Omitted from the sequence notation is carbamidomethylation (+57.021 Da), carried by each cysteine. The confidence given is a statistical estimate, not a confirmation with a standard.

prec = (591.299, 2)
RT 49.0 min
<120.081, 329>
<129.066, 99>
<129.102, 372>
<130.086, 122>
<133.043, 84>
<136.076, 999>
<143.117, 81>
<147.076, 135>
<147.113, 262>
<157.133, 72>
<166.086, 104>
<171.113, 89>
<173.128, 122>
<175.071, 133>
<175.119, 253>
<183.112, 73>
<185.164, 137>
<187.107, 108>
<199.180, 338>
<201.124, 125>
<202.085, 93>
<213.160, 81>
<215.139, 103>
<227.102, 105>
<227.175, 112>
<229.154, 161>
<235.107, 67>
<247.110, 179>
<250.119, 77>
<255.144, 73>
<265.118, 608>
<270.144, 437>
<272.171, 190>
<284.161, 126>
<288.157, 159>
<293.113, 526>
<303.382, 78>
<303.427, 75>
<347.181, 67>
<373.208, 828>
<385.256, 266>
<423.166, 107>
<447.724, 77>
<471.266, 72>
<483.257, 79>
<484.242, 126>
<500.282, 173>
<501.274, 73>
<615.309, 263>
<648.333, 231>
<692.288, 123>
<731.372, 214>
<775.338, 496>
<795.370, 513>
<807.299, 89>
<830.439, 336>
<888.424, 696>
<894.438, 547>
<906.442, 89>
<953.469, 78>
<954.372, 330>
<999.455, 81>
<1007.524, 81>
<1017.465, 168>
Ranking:
  SSIVM(ox)FQPEK: 99%
Monoisotopic mass: 1180.5798 Da | Protein's organism: Stylophora pistillata | Stretches of unproven order: F6-Q7
Peak assignments: y3 373.208; b8-H2O 888.424; y7 894.438; y6 795.370; b3-H2O 270.144; y1-H2O 129.102; y7-CH4SO 830.439; imm F 120.081; y1 147.113; y5 648.333; y6-CH4SO 731.372; b9-H2O 1017.465; b3 288.157; a2 147.076; b2 175.071; y4-NH3 484.242; y1-NH3 130.086; M(ox)FQ internal 423.166; b8 906.442; y8 1007.524; y4-H2O 483.257; y7++ 447.724
Apparently also in the isolation window: YELCDDLPR [z=2] - y1 175.119; y2 272.171; b2 293.113; y3 385.256; y4 500.282; y5 615.309; y6 775.338

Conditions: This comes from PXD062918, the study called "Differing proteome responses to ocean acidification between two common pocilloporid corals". The biological source of the sample is Stylophora pistillata. The study asks how two pocilloporid corals, Stylophora pistillata and Pocillopora damicornis, adjust their proteomes to ocean acidification. Colonies were kept for about two months in seawater at control (~480 ppm), moderate (~940 ppm) or high (~2800 ppm) pCO2, and whole-body tissue was analysed by label-free quantitative proteomics with three or more replicates per species and treatment. Experimental condition: material: whole body tissue; treatment: seawater pCO2 ~480 ppm (control); time: 62 days; medium: seawater at 28 C; method: Q Exactive HF, label-free. Digestion of the proteins employed trypsin. Fragmentation used: HCD.